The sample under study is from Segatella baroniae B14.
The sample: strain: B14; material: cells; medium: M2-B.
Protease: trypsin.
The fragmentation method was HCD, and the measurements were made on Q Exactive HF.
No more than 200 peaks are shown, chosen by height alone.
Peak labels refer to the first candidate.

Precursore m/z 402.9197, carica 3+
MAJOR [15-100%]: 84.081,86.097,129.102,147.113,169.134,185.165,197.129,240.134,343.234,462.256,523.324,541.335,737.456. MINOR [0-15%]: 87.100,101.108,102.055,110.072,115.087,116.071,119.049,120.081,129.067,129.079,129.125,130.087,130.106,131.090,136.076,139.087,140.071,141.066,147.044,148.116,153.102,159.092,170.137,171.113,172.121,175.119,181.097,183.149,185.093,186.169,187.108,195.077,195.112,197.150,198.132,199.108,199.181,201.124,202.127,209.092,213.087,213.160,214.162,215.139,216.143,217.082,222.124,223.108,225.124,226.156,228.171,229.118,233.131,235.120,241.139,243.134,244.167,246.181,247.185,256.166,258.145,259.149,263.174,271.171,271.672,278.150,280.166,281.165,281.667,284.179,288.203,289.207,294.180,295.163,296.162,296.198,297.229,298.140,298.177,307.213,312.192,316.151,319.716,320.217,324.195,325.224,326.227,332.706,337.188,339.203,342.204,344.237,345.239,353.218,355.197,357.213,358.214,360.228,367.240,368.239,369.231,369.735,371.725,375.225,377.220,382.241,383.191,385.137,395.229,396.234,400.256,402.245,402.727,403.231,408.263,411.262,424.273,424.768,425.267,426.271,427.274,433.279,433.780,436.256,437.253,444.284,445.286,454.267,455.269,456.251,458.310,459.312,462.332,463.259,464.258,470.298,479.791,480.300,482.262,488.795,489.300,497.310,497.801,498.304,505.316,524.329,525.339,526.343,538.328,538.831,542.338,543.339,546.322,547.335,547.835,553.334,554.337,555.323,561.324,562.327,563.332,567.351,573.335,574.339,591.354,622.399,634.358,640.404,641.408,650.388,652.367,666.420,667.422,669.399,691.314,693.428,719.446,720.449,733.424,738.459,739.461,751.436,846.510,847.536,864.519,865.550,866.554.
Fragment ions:
- 147.113: y1
- 246.181: y2
- 343.234: y3
- 172.121: y3++
- 444.284: y4
- 541.335: y5
- 271.171: y5++
- 640.404: y6
- 737.456: y7
- 369.231: y7++
- 865.550: y8
- 433.279: y8++
- 497.801: y9++
- 547.335: y10++
- 213.160: b2
- 342.204: b3
- 470.298: b4
- 567.351: b5
- 284.179: b5++
- 666.420: b6
- 382.241: b7++
- 864.519: b8
- 129.102: y1-H2O
- 130.087: y1-NH3
- 228.171: y2-H2O
- 325.224: y3-H2O
- 426.271: y4-H2O
- 523.324: y5-H2O
- 622.399: y6-H2O
- 312.192: y6-NH3++
- 719.446: y7-H2O
- 360.228: y7-H2O++
- 847.536: y8-H2O
- 424.273: y8-H2O++
- 424.768: y8-NH3++
- 488.795: y9-H2O++
- 538.328: y10-H2O++
- 324.195: b3-H2O
- 846.510: b8-H2O
- 185.165: a2
- 169.134: int. PV-CO
- 171.113: int. PT-CO
- 181.097: int. PT-H2O
- 197.129: int. PV
- 199.108: int. PT
- 201.124: int. VE-CO
- 226.156: int. KP
- 229.118: int. VE
- 240.134: int. EK-H2O
- 258.145: int. EK
- 278.150: int. PTP-H2O
- 280.166: int. VPT-H2O
- 294.180: int. PVP
- 296.162: int. PTP
- 298.177: int. VPT
- 337.188: int. EKP-H2O
- 339.203: int. VEK-H2O
- 355.197: int. EKP
- 357.213: int. VEK
- 395.229: int. PVPT
- 454.267: int. VEKP
- 591.354: int. PVPTPV
- 84.081: imm(K-NH3)
- 86.097: imm(L/I)
- 101.108: imm(K)
- 102.055: imm(E)
- 87.100: imm(L/I) 13C
- 130.106: y1-H2O 13C
- 131.090: y1-NH3 13C
- 148.116: y1 13C
- 170.137: int. PV-CO 13C
- 186.169: a2 13C
- 198.132: int. PV 13C
- 202.127: int. VE-CO 13C
- 214.162: b2 13C
- 241.139: int. EK-H2O 13C
- 247.185: y2 13C
- 259.149: int. EK 13C
- 271.672: y5++ 13C
- 326.227: y3-H2O 13C
- 344.237: y3 13C
- 345.239: y3 13C2
- 358.214: int. VEK 13C
- 369.735: y7++ 13C
- 396.234: int. PVPT 13C
- 425.267: y8-NH3++ 13C
- 427.274: y4-H2O 13C
- 433.780: y8++ 13C
- 445.286: y4 13C
- 455.269: int. VEKP 13C
- 489.300: y9-H2O++ 13C
- 498.304: y9++ 13C
- 524.329: y5-H2O 13C
- 538.831: y10-H2O++ 13C
- 542.338: y5 13C
- 543.339: y5 13C2
- 547.835: y10++ 13C
- 641.408: y6 13C
- 667.422: b6 13C
- 720.449: y7-H2O 13C
- 738.459: y7 13C
- 739.461: y7 13C2
- 866.554: y8 13C
Best candidate: IVEKPVPTPVK [99%]
Modified residues: none | Matched intensity: 80% | Cleavages seen: 10 of 10 | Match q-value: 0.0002 | Taxon: Segatella baroniae | Order not fixed by the main ion series: none